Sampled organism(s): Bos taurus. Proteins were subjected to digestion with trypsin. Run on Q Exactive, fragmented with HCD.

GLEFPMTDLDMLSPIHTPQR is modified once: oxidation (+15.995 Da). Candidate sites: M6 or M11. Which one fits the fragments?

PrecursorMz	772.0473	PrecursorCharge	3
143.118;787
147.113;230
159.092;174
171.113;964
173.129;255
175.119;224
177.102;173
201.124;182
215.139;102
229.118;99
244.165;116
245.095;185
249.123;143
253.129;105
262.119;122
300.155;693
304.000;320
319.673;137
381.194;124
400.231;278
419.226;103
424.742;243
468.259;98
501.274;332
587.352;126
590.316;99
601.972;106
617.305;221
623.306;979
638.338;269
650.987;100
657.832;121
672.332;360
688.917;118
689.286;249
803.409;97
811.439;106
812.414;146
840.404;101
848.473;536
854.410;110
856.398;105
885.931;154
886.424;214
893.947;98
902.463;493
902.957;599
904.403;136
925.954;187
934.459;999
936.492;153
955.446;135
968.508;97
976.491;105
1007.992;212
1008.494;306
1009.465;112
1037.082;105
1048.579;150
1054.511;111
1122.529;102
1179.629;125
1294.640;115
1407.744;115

The residue carrying it is M6: GLEFPM(+15.99)TDLDMLSPIHTPQR. Judged by y14^2 at 812.414, y10 at 1179.629 and y12 at 1407.744, the fit is to M6 and not to M11.

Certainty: 99%
What each peak is: 143.118: a2 | 171.113: b2 | 173.129: int. LS-CO | 175.119: y1 | 201.124: int. LS | 229.118: int. DL | 245.095: int. PM(+15.99) | 300.155: b3 | 319.673: y5^2 | 400.231: y3 | 424.742: y7^2 | 468.259: y8^2 | 501.274: y4 | 590.316: y10^2 | 638.338: y5 | 672.332: y17^3 | 689.286: int. PM(+15.99)TDLD | 803.409: y14-H2O^2 | 812.414: y14^2 | 848.473: y7 | 885.931: y15^2 | 902.463: y16-CH4SO^2 | 925.954: y16-NH3^2 | 934.459: y16^2 | 1007.992: y17^2 | 1008.494: y17^2 isotope | 1048.579: y9 | 1179.629: y10 | 1407.744: y12